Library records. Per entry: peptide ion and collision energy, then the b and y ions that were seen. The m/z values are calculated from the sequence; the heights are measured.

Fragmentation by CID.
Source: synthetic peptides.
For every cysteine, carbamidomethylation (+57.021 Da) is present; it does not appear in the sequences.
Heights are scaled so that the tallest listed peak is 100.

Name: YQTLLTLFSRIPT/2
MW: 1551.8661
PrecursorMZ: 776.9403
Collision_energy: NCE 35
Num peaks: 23
217.12 2 y2
292.13 3 b2
330.20 4 y3
393.18 2 b3
486.30 20 y4
506.26 2 b4
573.34 21 y5
612.34 13 b10^2
619.34 4 b5
631.38 4 y11^2
668.88 16 b11^2
695.41 2 y12^2
717.41 15 b12^2
720.39 27 b6
833.48 14 b7
934.54 17 y8
980.55 5 b8
1047.62 8 y9
1067.58 9 b9
1160.70 3 y10
1223.68 12 b10
1261.75 7 y11
1336.76 100 b11

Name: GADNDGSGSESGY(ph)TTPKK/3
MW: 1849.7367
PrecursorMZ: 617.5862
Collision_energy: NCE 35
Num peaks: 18
244.09 8 b3
358.14 3 b4
372.26 19 y3
437.71 12 y7^2
473.31 24 y4
481.22 7 y8^2
545.74 20 y9^2
574.36 9 y5
589.26 11 y10^2
661.29 19 y12^2
747.31 35 y14^2
761.27 1 b9
804.33 49 y15^2
817.39 26 y6
852.82 11 b17^2
861.85 100 y16^2
874.41 9 y7
961.44 6 y8

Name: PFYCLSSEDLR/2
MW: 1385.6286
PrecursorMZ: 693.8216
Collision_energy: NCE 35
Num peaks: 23
245.13 28 b2
288.20 79 y2
310.16 1 y5^2
403.23 11 y3
408.19 15 b3
410.21 2 y7^2
490.23 2 y8^2
532.27 11 y4
568.22 22 b4
571.76 11 y9^2
619.30 34 y5
645.30 10 y10^2
681.31 32 b5
706.34 69 y6
768.34 18 b6
819.42 48 y7
855.37 5 b7
979.45 56 y8
984.41 10 b8
1099.44 76 b9
1142.51 100 y9
1212.52 5 b10
1289.58 10 y10

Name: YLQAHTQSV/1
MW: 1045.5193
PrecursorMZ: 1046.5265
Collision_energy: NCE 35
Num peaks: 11
405.21 3 b3
434.22 2 y4
476.25 4 b4
571.28 47 y5
613.31 65 b5
642.32 25 y6
714.36 81 b6
770.38 17 y7
842.42 100 b7
883.46 4 y8
929.45 72 b8

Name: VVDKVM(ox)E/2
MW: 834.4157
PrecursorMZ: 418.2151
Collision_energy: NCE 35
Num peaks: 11
148.06 2 y1
199.14 30 b2
295.10 2 y2
314.17 1 b3
344.69 2 b6^2
368.68 1 y6^2
522.26 2 y4
541.33 1 b5
637.29 100 y5
688.37 6 b6
736.35 7 y6

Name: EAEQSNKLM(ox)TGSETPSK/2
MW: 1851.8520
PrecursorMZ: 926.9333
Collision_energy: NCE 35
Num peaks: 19
331.20 80 y3
432.25 70 y4
648.32 20 y6
705.34 50 y7
762.37 60 y14^2
787.36 20 b7
806.39 80 y8
826.89 50 y15^2
862.41 50 y16^2
900.44 70 b8
953.42 60 y9
1047.48 30 b9
1066.51 100 y10
1194.60 30 y11
1308.65 30 y12
1395.68 30 y13
1421.62 40 b13
1522.67 60 b14
1523.74 40 y14

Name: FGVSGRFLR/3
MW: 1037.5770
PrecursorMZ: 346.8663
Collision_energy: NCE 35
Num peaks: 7
175.12 2 y1
205.10 11 b2
304.17 2 b3
324.70 4 y5^2
368.22 23 y6^2
417.75 36 y7^2
446.26 100 y8^2